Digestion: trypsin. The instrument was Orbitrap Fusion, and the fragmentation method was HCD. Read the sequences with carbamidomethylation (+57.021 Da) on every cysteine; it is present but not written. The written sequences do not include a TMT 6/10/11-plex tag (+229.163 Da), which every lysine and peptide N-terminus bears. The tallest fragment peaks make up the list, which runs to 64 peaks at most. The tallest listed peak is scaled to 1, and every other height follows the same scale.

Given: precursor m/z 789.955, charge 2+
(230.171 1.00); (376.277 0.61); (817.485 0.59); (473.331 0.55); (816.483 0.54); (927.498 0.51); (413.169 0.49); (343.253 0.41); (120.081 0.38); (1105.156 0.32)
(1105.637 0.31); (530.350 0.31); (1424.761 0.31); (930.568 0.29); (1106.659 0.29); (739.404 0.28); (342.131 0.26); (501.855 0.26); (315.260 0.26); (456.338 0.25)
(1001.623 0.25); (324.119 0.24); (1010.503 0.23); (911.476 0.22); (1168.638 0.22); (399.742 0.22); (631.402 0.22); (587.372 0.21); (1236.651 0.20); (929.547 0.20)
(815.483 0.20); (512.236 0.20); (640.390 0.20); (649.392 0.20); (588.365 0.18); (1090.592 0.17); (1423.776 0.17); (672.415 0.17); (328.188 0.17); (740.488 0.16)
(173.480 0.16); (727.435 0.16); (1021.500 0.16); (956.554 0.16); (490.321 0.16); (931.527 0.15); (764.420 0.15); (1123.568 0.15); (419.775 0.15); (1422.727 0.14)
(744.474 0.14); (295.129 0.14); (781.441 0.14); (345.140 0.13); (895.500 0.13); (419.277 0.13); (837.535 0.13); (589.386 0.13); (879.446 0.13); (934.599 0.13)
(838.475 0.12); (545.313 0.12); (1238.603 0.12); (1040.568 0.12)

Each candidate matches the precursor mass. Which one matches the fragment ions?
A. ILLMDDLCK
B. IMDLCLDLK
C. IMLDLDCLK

A
b and y ions with a match: 9 for A, 3 for B and 7 for C.

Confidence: confident
Labelled peaks: cleaved tag 230.17, a1 315.26, b1 343.25, y1 376.28, b2 456.34, y3 649.39, y4 764.42, precursor-NH3²⁺ 781.44, b5 815.48, y5 879.45, y7 1123.57, y8 1236.65